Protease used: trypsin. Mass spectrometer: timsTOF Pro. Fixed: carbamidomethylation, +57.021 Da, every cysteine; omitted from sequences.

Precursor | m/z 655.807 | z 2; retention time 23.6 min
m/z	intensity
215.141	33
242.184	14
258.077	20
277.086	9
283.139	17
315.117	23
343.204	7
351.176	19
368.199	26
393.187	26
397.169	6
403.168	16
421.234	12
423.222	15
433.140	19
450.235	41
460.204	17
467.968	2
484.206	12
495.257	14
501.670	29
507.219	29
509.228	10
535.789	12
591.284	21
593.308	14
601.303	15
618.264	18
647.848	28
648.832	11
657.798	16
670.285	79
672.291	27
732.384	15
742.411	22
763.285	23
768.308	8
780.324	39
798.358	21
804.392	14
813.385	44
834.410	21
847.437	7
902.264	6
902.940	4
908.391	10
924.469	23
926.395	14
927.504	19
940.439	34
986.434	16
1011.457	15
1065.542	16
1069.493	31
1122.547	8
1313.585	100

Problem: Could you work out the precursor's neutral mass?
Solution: 1309.599 Da, the result of (m/z minus 1.00728) times 2.

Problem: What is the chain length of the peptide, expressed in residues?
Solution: It has 11 residues.

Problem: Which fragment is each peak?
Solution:
y3 +MDK	393.187
y4 +N	507.219
y5 +Y	670.285
y6 +Q	798.358
y8 +NV	1011.457
y10++ +IG	591.284
b7	804.392
y6-H2O	780.324
b4-NH3	397.169
b5-H2O	495.257
a2	215.141

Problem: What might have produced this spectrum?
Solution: EIGNVQYNMDK
Match confidence: very strong

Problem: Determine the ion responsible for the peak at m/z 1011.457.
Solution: The peak at m/z 1011.457 belongs to y8, i.e. the last 8 residues (NVQYNMDK), charge 1+.

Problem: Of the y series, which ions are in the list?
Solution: y3, y4, y5, y6, y8 and y10.

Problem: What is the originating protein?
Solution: Glutamyl-tRNA synthetase (BKM63_06055, A0A1J7BUQ5), residues 846 to 856 (not unique: other genes encoding it, 1).